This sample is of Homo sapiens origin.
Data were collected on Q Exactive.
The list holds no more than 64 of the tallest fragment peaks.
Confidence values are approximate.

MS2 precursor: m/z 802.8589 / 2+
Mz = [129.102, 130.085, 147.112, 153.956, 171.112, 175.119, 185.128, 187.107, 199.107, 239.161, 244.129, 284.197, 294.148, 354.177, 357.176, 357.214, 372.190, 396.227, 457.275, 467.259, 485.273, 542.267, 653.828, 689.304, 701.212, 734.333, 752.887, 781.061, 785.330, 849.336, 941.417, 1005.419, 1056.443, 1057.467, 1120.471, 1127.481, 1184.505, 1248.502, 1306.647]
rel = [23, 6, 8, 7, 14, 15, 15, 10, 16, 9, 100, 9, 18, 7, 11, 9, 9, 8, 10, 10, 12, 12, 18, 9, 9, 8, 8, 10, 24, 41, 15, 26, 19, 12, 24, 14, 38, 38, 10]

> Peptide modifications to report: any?
Yes. Present: carbamidomethylation on C10, oxidation on M11 and oxidation on M14.

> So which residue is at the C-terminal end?
Lysine, i.e. K.

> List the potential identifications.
{"SGVLGADGVC(+57.02)M(+15.99)TFM(+15.99)K": "99%"}

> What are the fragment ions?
{"147.112": "y1+", "294.148": "y2+", "542.267": "y4+", "689.304": "y5+", "849.336": "y6+", "1005.419": "y8+", "1120.471": "y9+", "1248.502": "y11+", "244.129": "b3+", "357.214": "b4+", "485.273": "b6+", "129.102": "y1-H2O+", "130.085": "y1-NH3+", "785.330": "y6-CH4SO+", "941.417": "y8-CH4SO+", "1056.443": "y9-CH4SO+", "1127.481": "y10-CH4SO+", "1184.505": "y11-CH4SO+", "396.227": "b5-H2O+", "467.259": "b6-H2O+", "457.275": "a6+", "171.112": "LG internal", "357.176": "LGAD internal"}

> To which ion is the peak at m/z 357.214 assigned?
It is b4+ at m/z 357.214: the first 4 residues (SGVL), charge 1+.

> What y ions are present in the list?
y1, y2, y4, y5, y6, y8, y9 and y11.

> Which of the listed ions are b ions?
b3, b4 and b6.